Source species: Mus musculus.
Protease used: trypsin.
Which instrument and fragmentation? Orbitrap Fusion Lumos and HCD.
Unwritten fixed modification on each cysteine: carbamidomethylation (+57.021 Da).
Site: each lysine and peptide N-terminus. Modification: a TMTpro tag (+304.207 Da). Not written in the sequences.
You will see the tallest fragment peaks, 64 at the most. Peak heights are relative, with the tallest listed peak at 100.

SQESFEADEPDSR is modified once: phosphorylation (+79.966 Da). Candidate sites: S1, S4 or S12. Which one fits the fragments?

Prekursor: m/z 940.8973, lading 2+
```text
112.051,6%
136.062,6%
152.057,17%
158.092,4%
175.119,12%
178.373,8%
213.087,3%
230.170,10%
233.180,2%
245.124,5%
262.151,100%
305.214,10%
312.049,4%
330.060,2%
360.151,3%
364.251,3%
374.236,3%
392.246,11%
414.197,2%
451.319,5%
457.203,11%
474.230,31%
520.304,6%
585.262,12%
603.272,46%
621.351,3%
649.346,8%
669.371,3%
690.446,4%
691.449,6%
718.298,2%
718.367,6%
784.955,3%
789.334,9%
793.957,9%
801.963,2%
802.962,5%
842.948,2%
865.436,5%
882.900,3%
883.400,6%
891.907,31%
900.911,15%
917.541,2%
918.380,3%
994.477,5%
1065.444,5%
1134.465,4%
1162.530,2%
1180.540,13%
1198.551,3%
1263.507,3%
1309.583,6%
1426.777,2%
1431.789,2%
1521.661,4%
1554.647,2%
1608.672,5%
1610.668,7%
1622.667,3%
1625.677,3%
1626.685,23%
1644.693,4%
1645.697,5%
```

ion(s): b1 at 392.246, b2 at 520.304 and b3 at 649.346 | fits: S4 | does not fit: S1. y2 at 262.151, y4 at 474.230 and y5 at 603.272: consistent with S4, not with S12. It is on S4, making the peptide SQES(+79.97)FEADEPDSR.

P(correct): 0.99
Annotation: 158.092 is y1-NH3; 175.119 is y1; 213.087 is int(PD); 245.124 is y2-NH3; 262.151 is y2; 305.214 is whole tag; 360.151 is y3-NH3; 364.251 is a1; 392.246 is b1; 457.203 is y4-NH3; 474.230 is y4; 520.304 is b2; 585.262 is y5-H2O; 603.272 is y5; 621.351 is a3; 649.346 is b3; 718.298 is y6; 718.367 is b4-H3PO4; 789.334 is y7; 865.436 is b5-H3PO4; 891.907 is precursor-H3PO4^2; 918.380 is y8; 994.477 is b6-H3PO4; 1065.444 is y9; 1134.465 is y10-H3PO4; 1180.540 is b8-H3PO4; 1263.507 is y11-H3PO4; 1309.583 is b9-H3PO4; 1521.661 is b11-H3PO4